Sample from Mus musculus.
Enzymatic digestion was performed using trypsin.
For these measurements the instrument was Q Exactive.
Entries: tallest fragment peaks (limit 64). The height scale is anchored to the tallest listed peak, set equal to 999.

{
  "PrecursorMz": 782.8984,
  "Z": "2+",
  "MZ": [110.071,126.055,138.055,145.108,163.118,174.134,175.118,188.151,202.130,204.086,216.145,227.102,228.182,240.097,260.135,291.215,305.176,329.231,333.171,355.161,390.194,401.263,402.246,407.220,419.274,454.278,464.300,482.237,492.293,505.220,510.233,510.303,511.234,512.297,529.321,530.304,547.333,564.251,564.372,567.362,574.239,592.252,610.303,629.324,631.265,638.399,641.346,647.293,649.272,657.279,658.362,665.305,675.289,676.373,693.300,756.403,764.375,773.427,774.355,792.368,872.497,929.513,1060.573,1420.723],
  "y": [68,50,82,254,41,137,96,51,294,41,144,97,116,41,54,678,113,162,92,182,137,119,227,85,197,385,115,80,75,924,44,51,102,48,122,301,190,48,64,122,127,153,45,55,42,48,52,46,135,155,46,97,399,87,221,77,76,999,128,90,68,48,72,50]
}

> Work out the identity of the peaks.
145.108 [whole tag]; 174.134 [a1]; 202.130 [b1]; 227.102 [int PE]; 291.215 [y1]; 305.176 [a2]; 333.171 [b2]; 355.161 [int PEQ]; 390.194 [b3]; 401.263 [y2-H2O]; 402.246 [y2-NH3]; 419.274 [y2]; 505.220 [b4]; 529.321 [y3-H2O]; 530.304 [y3-NH3]; 547.333 [y3]; 574.239 [b5-H2O]; 592.252 [b5]; 658.362 [y4-H2O]; 665.305 [a6]; 675.289 [b6-H2O]; 676.373 [y4]; 693.300 [b6]; 756.403 [y5-NH3]; 764.375 [a7]; 773.427 [y5]; 774.355 [b7-H2O]; 792.368 [b7]; 872.497 [y6]; 1060.573 [y8]

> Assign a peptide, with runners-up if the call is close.
(itraq4)-GMGDSTVPEQQK(itraq4)
ID confidence: 0.99

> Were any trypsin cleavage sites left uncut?
It has none.

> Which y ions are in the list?
y1, y2, y3, y4, y5, y6 and y8.

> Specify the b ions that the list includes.
b1, b2, b3, b4, b5, b6 and b7.

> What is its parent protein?
Carnitine O-acetyltransferase (Crat, P47934), residues 481 to 492.